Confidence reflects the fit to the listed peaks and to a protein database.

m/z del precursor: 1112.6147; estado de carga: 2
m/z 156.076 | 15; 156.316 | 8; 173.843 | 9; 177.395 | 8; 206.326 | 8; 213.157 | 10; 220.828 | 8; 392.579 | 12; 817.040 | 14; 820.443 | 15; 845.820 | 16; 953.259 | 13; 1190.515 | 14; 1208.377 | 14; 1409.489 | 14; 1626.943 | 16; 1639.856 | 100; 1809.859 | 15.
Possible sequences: {"VLLTGTPLQNTVEELFSLLH": "60%", "other": "40%"}
Neutral mass: 2223.215 Da
Identified fragments:
mz,ion
156.076,y1
213.157,b2
820.443,y14++
1639.856,y14

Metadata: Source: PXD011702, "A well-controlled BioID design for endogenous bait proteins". Sample origin: Homo sapiens. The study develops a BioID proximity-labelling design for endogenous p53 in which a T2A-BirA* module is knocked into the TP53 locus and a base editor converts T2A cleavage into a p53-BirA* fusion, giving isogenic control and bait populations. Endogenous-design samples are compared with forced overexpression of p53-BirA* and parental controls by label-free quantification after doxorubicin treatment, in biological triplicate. Cleavage enzyme: trypsin. Source instrument: Q Exactive. These are deconvoluted peaks, so an ion of higher charge, the precursor included, can appear at its 1+ m/z.